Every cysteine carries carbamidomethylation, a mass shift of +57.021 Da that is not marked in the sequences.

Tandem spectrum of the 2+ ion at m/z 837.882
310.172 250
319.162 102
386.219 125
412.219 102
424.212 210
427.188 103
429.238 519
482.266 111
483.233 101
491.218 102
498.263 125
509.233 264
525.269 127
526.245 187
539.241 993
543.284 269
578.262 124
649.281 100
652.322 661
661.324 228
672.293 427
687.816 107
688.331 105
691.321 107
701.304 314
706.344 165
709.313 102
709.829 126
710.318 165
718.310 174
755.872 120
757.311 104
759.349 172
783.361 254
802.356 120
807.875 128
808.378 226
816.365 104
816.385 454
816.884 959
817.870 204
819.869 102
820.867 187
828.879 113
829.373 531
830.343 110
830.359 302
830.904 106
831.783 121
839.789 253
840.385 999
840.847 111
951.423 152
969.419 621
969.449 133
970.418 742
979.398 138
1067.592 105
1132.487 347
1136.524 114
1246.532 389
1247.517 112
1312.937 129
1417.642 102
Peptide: ASVK(+43.01)NYEGMIDNYK
Confidence in the match: high, 90%
Competing matches: none found
Modifications: carbamylation on K4
Elemental formula: C72H111N19O25S
Bonds covered: 11 of 13
Measured neutral mass: 1673.749 Da
Order not fixed by the main ion series: S2-V3, Y13-K14
Peak labels: 310.172 -> y2, 412.219 -> b4-NH3, 424.212 -> y3, 429.238 -> b4, 525.269 -> b5-H2O, 539.241 -> y4, 543.284 -> b5, 652.322 -> y5, 688.331 -> b6-H2O, 706.344 -> b6, 709.313 -> y11++, 783.361 -> y6, 802.356 -> y13++, 828.879 -> prec-H2O++, 829.373 -> prec-NH3++, 840.385 -> y7, 951.423 -> y8-H2O, 969.419 -> y8, 970.418 -> y8 M+1, 1132.487 -> y9, 1136.524 -> b10, 1246.532 -> y10, 1417.642 -> y11

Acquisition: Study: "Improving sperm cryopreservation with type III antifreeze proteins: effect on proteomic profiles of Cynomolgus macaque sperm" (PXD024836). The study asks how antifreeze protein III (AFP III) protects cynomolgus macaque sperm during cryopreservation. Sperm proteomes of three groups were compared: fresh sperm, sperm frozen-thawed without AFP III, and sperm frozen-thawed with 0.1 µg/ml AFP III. Sample conditions: organism: Macaca fascicularis; material: sperm. Proteolysis was carried out with trypsin. MS used: timsTOF Pro.